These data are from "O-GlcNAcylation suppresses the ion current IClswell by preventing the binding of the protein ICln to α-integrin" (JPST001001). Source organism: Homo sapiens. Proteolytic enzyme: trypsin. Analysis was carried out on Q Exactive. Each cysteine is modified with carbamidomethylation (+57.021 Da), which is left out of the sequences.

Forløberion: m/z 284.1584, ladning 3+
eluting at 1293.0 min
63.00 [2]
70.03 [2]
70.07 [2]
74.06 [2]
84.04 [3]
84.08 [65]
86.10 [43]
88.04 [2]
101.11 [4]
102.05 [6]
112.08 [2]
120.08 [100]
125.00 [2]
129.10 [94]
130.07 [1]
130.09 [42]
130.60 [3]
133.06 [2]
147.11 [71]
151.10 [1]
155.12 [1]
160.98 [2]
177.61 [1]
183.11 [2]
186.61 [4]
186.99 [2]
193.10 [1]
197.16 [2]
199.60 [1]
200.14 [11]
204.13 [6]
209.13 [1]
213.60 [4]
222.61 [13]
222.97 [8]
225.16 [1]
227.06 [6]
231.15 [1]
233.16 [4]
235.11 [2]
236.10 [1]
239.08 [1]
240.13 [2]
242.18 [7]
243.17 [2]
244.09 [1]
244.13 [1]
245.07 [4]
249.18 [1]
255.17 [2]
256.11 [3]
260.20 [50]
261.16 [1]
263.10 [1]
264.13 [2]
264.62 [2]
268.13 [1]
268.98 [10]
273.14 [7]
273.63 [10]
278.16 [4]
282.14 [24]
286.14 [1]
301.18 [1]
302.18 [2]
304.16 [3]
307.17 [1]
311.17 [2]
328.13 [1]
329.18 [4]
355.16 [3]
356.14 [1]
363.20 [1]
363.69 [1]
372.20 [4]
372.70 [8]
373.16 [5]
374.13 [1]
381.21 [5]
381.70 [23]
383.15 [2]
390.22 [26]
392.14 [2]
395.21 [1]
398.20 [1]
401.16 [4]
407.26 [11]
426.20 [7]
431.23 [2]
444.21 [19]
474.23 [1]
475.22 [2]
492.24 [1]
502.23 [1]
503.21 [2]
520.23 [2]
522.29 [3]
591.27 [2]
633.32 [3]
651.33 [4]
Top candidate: AKEDFLK
Assignment confidence: confident, 99%
Alternative assignments: nothing close
Mods: none
Chemical formula: C39H63N9O12
Mass error: -7.3 ppm
Matched intensity: 81%
Measured neutral mass: 849.453 Da
Order not fixed by the main ion series: none
Peak labels:
ion	m/z
y1²⁺	74.06
imm E-H2O	84.04
imm K-NH3	84.08
imm L/I	86.10
imm D	88.04
imm K	101.11
imm E	102.05
imm F	120.08
y1-H2O	129.10
y1-NH3	130.09
y2²⁺	130.60
y1	147.11
b2-NH3	183.11
b2	200.14
y3²⁺	204.13
b4-H2O²⁺	213.60
b4²⁺	222.61
int. ED-H2O	227.06
int. FL-CO	233.16
int. DF-CO	235.11
y2-H2O	242.18
y2-NH3	243.17
int. ED	245.07
y2	260.20
int. FL	261.16
int. DF	263.10
precursor-H2O³⁺	278.16
a3	301.18
b3-H2O	311.17
b3	329.18
int. EDF-H2O	374.13
y6-H2O²⁺	381.21
y6-NH3²⁺	381.70
y6²⁺	390.22
int. EDF	392.14
y3	407.26
b4-H2O	426.20
b4	444.21
int. KEDF	520.23
y4	522.29
b5	591.27
y5-H2O	633.32
y5	651.33